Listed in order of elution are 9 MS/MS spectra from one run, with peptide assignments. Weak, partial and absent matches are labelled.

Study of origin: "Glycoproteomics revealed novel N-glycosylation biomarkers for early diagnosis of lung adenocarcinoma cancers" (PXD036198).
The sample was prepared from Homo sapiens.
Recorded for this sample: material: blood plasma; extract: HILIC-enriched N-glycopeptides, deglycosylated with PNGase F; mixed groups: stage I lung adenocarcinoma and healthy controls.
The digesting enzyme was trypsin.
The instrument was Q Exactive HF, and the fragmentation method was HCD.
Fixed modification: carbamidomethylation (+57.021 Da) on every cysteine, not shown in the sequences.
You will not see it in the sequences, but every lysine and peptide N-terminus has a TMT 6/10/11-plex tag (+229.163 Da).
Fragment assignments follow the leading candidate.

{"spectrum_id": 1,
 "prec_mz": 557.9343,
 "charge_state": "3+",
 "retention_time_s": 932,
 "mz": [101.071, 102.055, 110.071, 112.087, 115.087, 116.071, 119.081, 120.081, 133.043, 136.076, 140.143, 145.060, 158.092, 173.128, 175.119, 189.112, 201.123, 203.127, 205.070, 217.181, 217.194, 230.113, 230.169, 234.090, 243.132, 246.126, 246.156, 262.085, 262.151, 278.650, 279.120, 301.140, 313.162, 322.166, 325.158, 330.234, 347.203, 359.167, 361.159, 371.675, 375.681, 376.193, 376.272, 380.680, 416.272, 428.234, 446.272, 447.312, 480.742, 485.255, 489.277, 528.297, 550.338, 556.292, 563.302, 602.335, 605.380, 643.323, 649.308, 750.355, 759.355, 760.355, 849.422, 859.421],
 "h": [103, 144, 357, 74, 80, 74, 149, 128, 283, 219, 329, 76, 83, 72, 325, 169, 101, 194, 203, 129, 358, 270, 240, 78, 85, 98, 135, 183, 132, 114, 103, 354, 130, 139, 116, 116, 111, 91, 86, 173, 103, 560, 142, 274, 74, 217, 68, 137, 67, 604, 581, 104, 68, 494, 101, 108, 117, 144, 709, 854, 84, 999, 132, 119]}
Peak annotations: 112.087 [immonium R-NH3]; 133.043 [immonium C(cam)]; 158.092 [y1-NH3+]; 175.119 [y1+]; 230.169 [tag ion]; 262.151 [y2+]; 325.158 [y5++]; 359.167 [y3-NH3+]; 375.681 [y6++]; 376.193 [y3+]; 428.234 [b2-CH4SO+]; 485.255 [b3-CH4SO+]; 489.277 [y4+]; 556.292 [b4-CH4SO+]; 643.323 [b5-CH4SO+]; 649.308 [y5+]; 750.355 [y6+]; 849.422 [y7+]
Candidate: M[Oxidation]DGASNVTCINSR picked at isotope +2
Reliability: 0.95
Other possibilities: none

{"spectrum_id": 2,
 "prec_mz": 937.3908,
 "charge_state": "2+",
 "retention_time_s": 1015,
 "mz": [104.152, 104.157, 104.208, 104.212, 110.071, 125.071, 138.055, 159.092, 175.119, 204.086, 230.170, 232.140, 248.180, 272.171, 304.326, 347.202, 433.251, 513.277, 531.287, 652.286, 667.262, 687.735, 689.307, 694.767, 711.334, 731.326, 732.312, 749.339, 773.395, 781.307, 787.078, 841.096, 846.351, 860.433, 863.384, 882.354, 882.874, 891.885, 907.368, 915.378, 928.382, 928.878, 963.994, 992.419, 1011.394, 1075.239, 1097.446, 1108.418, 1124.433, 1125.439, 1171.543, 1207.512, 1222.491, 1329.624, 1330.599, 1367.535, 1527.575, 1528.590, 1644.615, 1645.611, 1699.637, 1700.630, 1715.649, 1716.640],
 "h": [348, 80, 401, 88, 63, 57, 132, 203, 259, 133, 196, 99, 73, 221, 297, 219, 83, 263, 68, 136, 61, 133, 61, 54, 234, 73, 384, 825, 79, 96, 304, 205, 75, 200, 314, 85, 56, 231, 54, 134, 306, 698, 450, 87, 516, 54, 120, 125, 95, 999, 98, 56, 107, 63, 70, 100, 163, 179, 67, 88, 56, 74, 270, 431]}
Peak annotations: 175.119 [y1+]; 230.170 [tag ion]; 652.286 [y5+]; 732.312 [y6-NH3+]; 749.339 [y6+]; 846.351 [y7-NH3+]; 863.384 [y7+]; 992.419 [y8+]; 1207.512 [y10+]; 1367.535 [y11+]; 1527.575 [y12+]; 1528.590 [y12+ 13C]
Candidate: NCCNTENPPGCYR picked at isotope +3
Reliability: 0.55
Other possibilities: N[Deamidated]CCNTENPPGCYR picked at isotope +2, 0.45
The extra dalton could be deamidation or an isotope peak.

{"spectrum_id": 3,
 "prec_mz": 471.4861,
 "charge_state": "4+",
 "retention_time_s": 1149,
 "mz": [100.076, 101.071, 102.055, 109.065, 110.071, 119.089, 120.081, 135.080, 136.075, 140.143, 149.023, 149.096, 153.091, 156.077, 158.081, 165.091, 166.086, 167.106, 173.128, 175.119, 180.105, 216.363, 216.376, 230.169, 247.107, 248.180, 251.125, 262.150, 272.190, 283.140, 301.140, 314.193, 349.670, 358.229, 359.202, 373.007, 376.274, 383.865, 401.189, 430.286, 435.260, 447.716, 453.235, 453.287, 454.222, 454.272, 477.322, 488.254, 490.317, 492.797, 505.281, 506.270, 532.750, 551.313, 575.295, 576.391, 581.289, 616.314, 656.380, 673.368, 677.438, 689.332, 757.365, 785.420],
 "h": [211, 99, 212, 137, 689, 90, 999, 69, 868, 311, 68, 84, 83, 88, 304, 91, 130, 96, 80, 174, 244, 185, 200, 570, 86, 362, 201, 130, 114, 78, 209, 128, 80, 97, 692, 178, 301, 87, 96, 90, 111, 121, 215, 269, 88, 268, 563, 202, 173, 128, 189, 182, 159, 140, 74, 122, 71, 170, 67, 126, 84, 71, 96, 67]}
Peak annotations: 102.055 [immonium E]; 110.071 [immonium H]; 120.081 [immonium F]; 175.119 [y1+]; 180.105 [y3++]; 230.169 [tag ion]; 262.150 [y2+]; 359.202 [y3+]; 447.716 [b6++]; 505.281 [a3+]; 506.270 [y4+]; 532.750 [b8++]; 689.332 [b11++]; 757.365 [b5+]
Candidate: ESSSHHP[Oxidation]GIAEFPSR
Reliability: 0.70
Other possibilities: none

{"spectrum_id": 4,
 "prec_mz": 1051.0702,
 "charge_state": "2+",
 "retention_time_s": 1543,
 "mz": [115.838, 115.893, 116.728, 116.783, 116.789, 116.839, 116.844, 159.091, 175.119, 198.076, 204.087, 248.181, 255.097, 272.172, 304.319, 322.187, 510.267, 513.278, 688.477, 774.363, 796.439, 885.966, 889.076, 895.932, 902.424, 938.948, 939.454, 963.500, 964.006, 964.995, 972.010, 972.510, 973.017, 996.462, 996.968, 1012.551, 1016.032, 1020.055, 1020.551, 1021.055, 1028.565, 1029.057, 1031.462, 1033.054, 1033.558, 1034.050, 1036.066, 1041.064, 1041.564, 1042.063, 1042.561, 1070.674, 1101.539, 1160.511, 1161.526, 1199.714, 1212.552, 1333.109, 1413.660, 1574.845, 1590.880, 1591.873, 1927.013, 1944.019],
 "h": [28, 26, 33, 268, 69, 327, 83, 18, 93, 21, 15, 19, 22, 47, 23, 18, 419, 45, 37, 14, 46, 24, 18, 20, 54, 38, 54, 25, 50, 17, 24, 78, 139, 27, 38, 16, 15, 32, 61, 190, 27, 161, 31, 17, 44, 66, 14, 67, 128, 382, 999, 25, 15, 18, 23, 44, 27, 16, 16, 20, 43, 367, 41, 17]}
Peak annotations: 175.119 [y1+]; 322.187 [y2+]; 510.267 [y4+]; 688.477 [b2+]; 1041.064 [precursor-H2O++]; 1041.564 [precursor-NH3++]; 1042.063 [precursor-NH3++ 13C]; 1042.561 [precursor-NH3++ 13C2]; 1070.674 [b5+]; 1199.714 [b6+]
Candidate: TKPREEQFN[Deamidated]STFR picked at isotope +2
Reliability: 0.70
Other possibilities: none

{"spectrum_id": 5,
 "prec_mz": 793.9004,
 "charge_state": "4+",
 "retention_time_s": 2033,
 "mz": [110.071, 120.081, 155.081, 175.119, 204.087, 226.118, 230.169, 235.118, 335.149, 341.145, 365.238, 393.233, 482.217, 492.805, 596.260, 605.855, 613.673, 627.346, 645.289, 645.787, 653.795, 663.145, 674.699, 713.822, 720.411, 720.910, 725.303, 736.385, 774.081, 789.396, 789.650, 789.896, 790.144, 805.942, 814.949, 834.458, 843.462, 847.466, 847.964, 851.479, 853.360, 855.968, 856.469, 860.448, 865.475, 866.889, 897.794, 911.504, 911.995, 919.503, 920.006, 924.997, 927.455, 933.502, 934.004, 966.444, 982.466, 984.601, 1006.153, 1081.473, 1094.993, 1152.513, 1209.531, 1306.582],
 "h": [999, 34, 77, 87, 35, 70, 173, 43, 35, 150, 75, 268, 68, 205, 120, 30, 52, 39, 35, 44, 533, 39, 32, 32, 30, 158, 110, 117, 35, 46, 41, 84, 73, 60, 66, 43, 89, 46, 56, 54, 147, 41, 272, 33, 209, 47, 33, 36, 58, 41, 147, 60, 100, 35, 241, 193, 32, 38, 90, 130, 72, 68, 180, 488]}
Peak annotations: 110.071 [immonium H]; 120.081 [immonium F]; 155.081 [PG internal]; 175.119 [y1+]; 226.118 [PGA internal]; 230.169 [tag ion]; 235.118 [PH internal]; 335.149 [y2+]; 341.145 [PGAD internal]; 365.238 [a1+]; 393.233 [b1+]; 482.217 [y3+]; 492.805 [b4++]; 596.260 [y4+]; 605.855 [b6++]; 627.346 [b3+]; 653.795 [y11++]; 725.303 [y5+]; 853.360 [y6+]; 866.889 [y15++]; 966.444 [y7+]; 984.601 [b4+]; 1081.473 [y8+]; 1152.513 [y9+]; 1209.531 [y10+]; 1306.582 [y11+]
Candidate: YPHKPEINSTTHPGADLQENFCR picked at isotope +3
Reliability: 0.65
Other possibilities: YPHKPEIN[Deamidated]STTHPGADLQENFCR picked at isotope +2, 0.35
The extra dalton could be deamidation or an isotope peak.

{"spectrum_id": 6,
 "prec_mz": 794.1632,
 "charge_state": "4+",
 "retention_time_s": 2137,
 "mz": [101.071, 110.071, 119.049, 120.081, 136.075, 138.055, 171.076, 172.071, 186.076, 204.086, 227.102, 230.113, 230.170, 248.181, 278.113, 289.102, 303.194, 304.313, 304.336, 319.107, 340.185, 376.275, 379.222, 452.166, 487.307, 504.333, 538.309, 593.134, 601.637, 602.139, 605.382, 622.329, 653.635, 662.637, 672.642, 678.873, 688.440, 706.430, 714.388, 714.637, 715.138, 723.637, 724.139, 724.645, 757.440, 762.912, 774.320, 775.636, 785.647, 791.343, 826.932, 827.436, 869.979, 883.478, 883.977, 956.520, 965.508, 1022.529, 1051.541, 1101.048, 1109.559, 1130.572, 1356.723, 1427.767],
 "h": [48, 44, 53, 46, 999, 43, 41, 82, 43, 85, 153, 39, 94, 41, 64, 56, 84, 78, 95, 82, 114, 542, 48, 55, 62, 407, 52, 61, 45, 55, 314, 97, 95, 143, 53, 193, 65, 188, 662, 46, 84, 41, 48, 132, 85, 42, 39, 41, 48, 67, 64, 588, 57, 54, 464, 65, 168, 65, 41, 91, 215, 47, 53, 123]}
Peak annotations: 101.071 [immonium Q]; 110.071 [immonium H]; 136.075 [immonium Y]; 172.071 [NG internal]; 227.102 [PE internal]; 230.113 [TQ internal]; 230.170 [tag ion]; 278.113 [YN internal]; 303.194 [y3++]; 340.185 [PEL internal]; 376.275 [y1+]; 487.307 [y2-NH3+]; 504.333 [y2+]; 605.382 [y3+]; 622.329 [b6++]; 678.873 [b7++]; 706.430 [y4+]; 714.388 [b8++]; 762.912 [b9++]; 827.436 [b10++]; 883.977 [b11++]; 956.520 [y6+]; 965.508 [b12++]; 1022.529 [b13++]; 1356.723 [b7+]; 1427.767 [b8+]
Candidate: KEHETCLAPELYNGNYSTTQK picked at isotope +3
Reliability: 0.50
Other possibilities: KEHETCLAPELYN[Deamidated]GNYSTTQK picked at isotope +2, 0.25; KEHETCLAPELYNGN[Deamidated]YSTTQK picked at isotope +2, 0.20
The extra dalton could be deamidation or an isotope peak.

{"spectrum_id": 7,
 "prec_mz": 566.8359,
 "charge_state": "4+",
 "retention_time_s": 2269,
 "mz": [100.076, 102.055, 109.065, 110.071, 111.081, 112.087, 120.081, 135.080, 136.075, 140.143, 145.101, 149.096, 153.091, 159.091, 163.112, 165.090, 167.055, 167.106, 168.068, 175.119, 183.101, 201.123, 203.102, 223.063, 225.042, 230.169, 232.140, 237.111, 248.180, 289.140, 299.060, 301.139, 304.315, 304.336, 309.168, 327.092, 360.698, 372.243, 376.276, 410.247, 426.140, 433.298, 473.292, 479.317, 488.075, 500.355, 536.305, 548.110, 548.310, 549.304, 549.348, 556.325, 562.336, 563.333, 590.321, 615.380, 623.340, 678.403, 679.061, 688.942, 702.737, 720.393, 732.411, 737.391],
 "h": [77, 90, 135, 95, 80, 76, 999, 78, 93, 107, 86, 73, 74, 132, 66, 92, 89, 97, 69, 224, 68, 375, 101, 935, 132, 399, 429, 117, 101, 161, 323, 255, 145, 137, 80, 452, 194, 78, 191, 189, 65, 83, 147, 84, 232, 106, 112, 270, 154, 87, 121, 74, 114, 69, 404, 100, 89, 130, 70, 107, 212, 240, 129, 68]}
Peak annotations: -
Candidate: not identified

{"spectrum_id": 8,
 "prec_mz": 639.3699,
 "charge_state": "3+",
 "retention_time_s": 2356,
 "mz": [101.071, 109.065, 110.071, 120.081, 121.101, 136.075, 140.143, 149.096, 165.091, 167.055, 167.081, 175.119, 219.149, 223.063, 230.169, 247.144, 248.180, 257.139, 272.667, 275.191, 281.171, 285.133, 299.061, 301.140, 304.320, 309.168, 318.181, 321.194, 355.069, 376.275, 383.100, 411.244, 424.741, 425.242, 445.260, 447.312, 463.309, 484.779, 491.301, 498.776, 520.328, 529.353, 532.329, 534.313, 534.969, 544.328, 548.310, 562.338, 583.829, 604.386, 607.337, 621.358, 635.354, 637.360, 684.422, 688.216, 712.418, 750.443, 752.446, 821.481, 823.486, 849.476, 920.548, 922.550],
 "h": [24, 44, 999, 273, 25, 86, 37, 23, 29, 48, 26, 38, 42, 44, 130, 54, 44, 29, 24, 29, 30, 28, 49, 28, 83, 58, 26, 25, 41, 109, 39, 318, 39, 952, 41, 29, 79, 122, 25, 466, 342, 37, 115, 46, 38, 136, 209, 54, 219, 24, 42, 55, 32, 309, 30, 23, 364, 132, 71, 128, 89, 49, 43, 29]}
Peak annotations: 101.071 [immonium Q]; 110.071 [immonium H]; 120.081 [immonium F]; 219.149 [FV-CO internal]; 230.169 [tag ion]; 247.144 [FV internal]; 257.139 [HF-CO internal]; 285.133 [HF internal]; 318.181 [y4++]; 376.275 [y1+]; 425.242 [b6++]; 445.260 [b2+]; 463.309 [y2+]; 498.776 [b7++]; 520.328 [y3+]; 544.328 [b3+]; 548.310 [b8++]; 583.829 [b9++]; 635.354 [y4+]; 637.360 [y10++]; 684.422 [a5+]; 712.418 [b5+]; 821.481 [a6+]; 849.476 [b6+]
Candidate: QSVPAHFVALN[Deamidated]GSK picked at isotope +2
Reliability: 0.90
Other possibilities: none

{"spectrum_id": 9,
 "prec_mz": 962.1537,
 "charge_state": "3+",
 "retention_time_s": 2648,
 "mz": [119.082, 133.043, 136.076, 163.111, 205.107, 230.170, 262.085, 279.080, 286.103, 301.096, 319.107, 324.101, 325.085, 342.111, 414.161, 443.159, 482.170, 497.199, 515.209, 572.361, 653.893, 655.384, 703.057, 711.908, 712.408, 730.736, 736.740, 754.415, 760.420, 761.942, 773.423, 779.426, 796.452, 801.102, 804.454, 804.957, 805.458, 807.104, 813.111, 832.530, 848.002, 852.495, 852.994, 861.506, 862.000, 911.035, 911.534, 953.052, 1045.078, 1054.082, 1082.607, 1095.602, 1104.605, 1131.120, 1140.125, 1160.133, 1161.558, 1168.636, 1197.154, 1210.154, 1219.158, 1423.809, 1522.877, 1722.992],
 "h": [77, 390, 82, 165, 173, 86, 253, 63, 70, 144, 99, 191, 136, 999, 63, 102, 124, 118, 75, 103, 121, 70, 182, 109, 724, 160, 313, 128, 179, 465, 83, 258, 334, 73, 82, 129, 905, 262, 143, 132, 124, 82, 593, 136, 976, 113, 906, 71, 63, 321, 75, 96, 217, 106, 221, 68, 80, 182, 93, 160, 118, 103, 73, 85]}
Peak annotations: 133.043 [immonium C(cam)]; 136.076 [immonium Y]; 230.170 [tag ion]; 324.101 [y2-H2O+]; 342.111 [y2+]; 443.159 [y3+]; 572.361 [b7++]; 653.893 [b8++]; 804.454 [b11++]; 804.957 [b11++ 13C]; 832.530 [b4+]
Candidate: STGKPTLYN[Deamidated]VSLIM[Oxidation]SDTASTCY
Reliability: 0.65
Other possibilities: STGKPTLYNVSLIM[Oxidation]SDTASTCY picked at isotope +1, 0.20
The extra dalton could be deamidation or an isotope peak.